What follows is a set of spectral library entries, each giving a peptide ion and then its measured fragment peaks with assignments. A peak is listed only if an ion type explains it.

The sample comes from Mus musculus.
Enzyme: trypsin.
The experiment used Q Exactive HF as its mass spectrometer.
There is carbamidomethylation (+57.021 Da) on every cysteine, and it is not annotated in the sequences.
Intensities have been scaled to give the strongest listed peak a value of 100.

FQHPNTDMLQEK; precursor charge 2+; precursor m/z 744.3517
110.072   79 = imm. H;
120.081   21 = imm. F;
129.102   13 = y(1)-H2O;
130.087   13 = y(1)-NH3;
147.113   14 = y(1);
235.120   7 = int. HP;
258.146   11 = y(2)-H2O;
386.204   12 = y(3)-H2O;
387.188   5 = y(3)-NH3;
395.185   22 = b(3)-H2O;
404.216   6 = y(3);
413.195   49 = b(3);
428.177   12 = int. PNTD;
517.294   12 = y(4);
538.255   11 = y(9)²⁺;
597.781   19 = b(10)-H2O²⁺;
606.788   13 = b(10)²⁺;
648.335   16 = y(5);
840.373   5 = b(7);
864.410   6 = y(7);
971.400   10 = b(8);
978.452   11 = y(8);
1057.490   5 = y(9)-H2O;
1075.509   100 = y(9);
1212.551   19 = b(10)
Confidence in the match: very high